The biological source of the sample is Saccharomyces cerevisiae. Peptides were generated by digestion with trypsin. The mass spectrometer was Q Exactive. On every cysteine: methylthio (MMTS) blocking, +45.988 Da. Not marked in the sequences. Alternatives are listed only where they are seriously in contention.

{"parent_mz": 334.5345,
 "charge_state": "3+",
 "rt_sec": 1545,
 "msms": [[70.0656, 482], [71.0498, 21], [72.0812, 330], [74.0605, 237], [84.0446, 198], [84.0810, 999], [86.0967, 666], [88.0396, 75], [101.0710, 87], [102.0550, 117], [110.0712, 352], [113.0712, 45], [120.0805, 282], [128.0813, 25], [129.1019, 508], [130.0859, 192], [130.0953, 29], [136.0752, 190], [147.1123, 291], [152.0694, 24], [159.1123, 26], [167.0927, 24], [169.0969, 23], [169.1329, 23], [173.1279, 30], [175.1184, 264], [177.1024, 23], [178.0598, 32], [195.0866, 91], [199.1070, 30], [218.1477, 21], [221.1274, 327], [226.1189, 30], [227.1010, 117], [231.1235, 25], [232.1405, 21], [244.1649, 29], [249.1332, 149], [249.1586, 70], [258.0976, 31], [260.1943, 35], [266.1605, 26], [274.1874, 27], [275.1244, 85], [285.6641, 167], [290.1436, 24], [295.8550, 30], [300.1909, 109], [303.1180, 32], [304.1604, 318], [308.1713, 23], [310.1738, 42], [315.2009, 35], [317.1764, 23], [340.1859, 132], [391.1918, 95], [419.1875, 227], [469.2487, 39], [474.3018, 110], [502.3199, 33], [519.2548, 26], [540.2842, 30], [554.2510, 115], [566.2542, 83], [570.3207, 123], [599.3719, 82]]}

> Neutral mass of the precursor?
1000.582 Da; that is (m/z − 1.00728) times 3.

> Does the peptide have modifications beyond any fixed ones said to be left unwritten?
None.

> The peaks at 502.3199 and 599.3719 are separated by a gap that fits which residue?
The residue matching the gap of 97.0520 is proline (P), residue mass 97.0528.

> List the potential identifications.
  KHHPELLK - 95%

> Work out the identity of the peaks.
- 84.08: K-NH3 immonium
- 86.10: L/I immonium
- 129.10: y1-H2O
- 70.07: P immonium
- 110.07: H immonium
- 147.11: y1
- 74.06: y1++
- 84.04: E-H2O immonium
- 130.09: y1-NH3
- 249.13: b2-NH3
- 340.19: int PEL
- 102.06: E immonium
- 300.19: y5++
- 599.37: y5
- 260.19: y2
- 502.32: y4
- 266.16: b2

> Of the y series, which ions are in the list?
y1, y2, y4 and y5.

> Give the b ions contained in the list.
b2.

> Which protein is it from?
Putative glucokinase-2 (EMI2, Q04409), residues 142 to 149.